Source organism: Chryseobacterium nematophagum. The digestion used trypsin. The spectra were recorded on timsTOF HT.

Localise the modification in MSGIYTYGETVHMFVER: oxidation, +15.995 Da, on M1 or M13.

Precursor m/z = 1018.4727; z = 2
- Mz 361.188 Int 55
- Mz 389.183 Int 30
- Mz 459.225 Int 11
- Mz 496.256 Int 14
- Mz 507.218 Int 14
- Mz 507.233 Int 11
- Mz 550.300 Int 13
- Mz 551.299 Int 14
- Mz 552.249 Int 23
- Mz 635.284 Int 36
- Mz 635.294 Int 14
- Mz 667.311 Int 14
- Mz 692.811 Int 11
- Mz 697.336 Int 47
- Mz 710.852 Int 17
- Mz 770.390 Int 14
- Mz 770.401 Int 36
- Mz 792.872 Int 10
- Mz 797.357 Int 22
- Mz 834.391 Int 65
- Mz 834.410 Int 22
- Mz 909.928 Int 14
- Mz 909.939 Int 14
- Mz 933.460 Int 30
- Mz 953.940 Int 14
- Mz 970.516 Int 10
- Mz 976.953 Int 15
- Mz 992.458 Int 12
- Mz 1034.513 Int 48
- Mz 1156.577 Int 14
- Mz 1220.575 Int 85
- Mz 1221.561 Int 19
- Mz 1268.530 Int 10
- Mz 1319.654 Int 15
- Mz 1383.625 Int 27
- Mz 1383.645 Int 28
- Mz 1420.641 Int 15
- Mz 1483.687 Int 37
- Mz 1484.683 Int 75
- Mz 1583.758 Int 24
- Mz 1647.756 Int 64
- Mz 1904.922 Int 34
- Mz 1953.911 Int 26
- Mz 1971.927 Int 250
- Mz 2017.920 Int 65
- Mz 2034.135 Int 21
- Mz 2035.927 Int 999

The peptide is MSGIYTYGETVHM(ox)FVER; the site is M13. What is seen for y6 at 834.391, y10 at 1220.575 and y12 at 1484.683 fits M13 and does not fit M1.

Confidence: high
Ions assigned: 361.188 -> a4, 389.183 -> b4, 550.300 -> y4, 552.249 -> b5, 635.284 -> b6-H2O, 697.336 -> y5, 770.401 -> y6-CH4SO, 834.391 -> y6, 933.460 -> y7, 970.516 -> y8-CH4SO, 1034.513 -> y8, 1156.577 -> y10-CH4SO, 1220.575 -> y10, 1383.645 -> y11, 1484.683 -> y12, 1583.758 -> y13-CH4SO, 1647.756 -> y13, 1904.922 -> y16, 2035.927 -> precursor